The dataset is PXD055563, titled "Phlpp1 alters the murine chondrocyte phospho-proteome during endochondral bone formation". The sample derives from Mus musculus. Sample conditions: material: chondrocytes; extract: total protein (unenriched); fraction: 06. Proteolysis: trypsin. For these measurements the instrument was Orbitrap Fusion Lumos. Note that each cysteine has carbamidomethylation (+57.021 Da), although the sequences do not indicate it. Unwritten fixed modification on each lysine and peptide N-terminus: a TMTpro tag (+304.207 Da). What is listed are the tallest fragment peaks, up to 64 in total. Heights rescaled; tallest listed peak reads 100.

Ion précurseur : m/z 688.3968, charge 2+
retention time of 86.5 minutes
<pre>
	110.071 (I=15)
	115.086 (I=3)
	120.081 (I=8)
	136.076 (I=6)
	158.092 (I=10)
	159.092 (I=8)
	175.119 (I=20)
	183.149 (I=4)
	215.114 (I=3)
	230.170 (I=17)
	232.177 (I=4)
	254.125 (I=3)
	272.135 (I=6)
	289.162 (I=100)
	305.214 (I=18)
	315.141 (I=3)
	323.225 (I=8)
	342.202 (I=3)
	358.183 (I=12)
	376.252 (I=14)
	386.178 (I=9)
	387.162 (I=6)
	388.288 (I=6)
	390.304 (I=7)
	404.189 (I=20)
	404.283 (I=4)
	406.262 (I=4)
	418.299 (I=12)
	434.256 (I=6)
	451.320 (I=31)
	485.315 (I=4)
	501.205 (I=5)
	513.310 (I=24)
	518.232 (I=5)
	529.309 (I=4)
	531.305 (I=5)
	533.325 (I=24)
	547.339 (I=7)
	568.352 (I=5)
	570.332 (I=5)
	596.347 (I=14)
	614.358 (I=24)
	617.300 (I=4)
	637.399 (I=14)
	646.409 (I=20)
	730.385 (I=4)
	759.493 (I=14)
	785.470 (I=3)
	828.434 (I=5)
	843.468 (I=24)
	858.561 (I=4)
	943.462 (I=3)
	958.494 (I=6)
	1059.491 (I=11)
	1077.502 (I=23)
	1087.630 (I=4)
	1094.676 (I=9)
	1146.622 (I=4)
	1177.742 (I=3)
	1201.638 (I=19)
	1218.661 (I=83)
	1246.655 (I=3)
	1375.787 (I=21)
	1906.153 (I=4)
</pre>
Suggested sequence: IDILVNN[+0.9840]GGR
How sure: 0.99
Formula: C53[13C]7H103N15[15N]2O19 | Precursor error: -0.1 ppm | Share of listed intensity explained: 44% | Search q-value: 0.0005 | From protein: Dehydrogenase/reductase SDR family member 7 (Dhrs7, Q9CXR1) | Organism: Mus musculus
Marked peaks:
- y3, 289.162
- b2, 533.325
- y8, 843.468
- precursor, 1375.787
- y1, 175.119
- b3, 646.409
- y4, 404.189
- intact tag, 305.214
- b4, 759.493
- b1, 418.299
- y1-NH3, 158.092
- y4-H2O, 386.178
- a1, 390.304
- y9, 958.494
- y4-NH3, 387.162
- y3-NH3, 272.135
- y5, 518.232
- y5-NH3, 501.205
- y7, 730.385
- b7, 1087.630
- b5, 858.561
- y6, 617.300
- y2-NH3, 215.114
- int(DIL), 342.202